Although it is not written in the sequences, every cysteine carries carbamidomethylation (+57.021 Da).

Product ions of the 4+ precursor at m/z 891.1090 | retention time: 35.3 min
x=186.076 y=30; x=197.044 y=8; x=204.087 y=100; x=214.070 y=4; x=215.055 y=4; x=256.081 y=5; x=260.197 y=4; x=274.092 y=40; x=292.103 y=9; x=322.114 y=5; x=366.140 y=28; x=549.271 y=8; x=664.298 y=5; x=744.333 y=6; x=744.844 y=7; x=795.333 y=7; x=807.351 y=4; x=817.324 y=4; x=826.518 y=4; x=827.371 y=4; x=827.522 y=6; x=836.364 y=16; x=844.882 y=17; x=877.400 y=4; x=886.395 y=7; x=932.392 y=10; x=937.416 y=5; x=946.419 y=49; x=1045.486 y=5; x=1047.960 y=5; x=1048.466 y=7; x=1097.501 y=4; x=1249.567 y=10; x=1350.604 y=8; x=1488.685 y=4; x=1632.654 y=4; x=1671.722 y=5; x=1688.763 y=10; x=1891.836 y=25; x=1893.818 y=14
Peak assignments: 260.197 [y2+ +IK], 549.271 [y4+ +CE], 664.298 [y5+ +D], 795.333 [y6+ +M], 932.392 [y7+ +H], 1045.486 [y8+ +L], 1249.567 [y10+ +GF], 1350.604 [y11+ +T], 744.333 [y12++ +H], 322.114 [b3-NH3+], 877.400 [b8-NH3+], 186.076 [HexNAc-H2O oxonium], 204.087 [HexNAc oxonium], 274.092 [NeuAc-H2O oxonium], 292.103 [NeuAc oxonium], 366.140 [HexHexNAc oxonium], 844.882 [Y0++], 946.419 [Y1++], 1047.960 [Y2++], 1688.763 [Y0+], 1891.836 [Y1+], 1048.466 [Y2++ M+1]
Suggested sequence: SN(+1872.65)HTGFLHMDCEIK
Confidence: strong, 90%
Chemical formula: C142H225N25O76S2
Monoisotopic mass: 3560.3951 Da
Intensity explained: 78%
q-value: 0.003
Protein match: Inactive rhomboid protein 2 (RHBDF2, Q6PJF5)
Organism: Homo sapiens
Neutral mass: 3560.407 Da
Residues whose order the peaks leave open: S1-N2, G5-F6, C11-E12, I13-K14

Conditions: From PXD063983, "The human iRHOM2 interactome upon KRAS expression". Source species: Homo sapiens. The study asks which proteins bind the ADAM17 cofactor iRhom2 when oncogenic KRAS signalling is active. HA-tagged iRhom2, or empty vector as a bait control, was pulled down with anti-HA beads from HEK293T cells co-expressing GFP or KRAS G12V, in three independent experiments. Cleavage enzyme: trypsin. Spectra were acquired by HCD fragmentation; the instrument was Q Exactive.